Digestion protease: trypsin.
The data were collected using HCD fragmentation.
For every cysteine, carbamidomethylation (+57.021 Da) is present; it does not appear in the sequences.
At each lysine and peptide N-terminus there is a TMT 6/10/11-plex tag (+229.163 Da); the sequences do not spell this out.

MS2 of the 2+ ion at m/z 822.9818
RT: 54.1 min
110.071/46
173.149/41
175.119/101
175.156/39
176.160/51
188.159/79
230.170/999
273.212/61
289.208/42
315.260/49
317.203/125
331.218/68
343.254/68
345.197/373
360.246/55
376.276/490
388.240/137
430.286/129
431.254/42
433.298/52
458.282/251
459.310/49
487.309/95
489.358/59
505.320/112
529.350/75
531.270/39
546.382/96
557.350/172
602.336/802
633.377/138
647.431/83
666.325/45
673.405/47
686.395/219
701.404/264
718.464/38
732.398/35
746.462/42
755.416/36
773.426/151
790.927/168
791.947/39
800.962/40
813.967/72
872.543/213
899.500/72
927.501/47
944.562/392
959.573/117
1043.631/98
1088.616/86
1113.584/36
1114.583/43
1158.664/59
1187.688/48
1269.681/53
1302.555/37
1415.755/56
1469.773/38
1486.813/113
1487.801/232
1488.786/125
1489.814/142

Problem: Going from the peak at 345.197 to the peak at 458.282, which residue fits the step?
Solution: The gap is 113.085, which matches leucine or isoleucine (L/I), residue mass 113.084.

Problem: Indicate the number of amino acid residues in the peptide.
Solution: It contains 12 residues.

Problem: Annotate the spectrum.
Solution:
m/z 376.28: y1 +K
m/z 489.36: y2 +L
m/z 546.38: y3 +G
m/z 647.43: y4 +T
m/z 718.46: y5 +A
m/z 872.54: y7 +PG
m/z 959.57: y8 +S
m/z 1088.62: y9 +E
m/z 1187.69: y10 +V
m/z 345.20: b1 +D
m/z 458.28: b2 +I
m/z 557.35: b3 +V
m/z 686.40: b4 +E
m/z 773.43: b5 +S
m/z 927.50: b7 +PG
m/z 1269.68: b11
m/z 755.42: b5-H2O
m/z 317.20: a1
m/z 430.29: a2
m/z 529.35: a3
m/z 899.50: a7
m/z 813.97: p-H2O²⁺
m/z 230.17: cleaved tag

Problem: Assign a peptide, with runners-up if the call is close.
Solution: DIVESPGATGLK 99%

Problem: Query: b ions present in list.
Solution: b1, b2, b3, b4, b5, b7 and b11.

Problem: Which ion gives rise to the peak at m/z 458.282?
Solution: At m/z 458.282 the ion is b2, which denotes the first 2 residues (DI), charge 1+.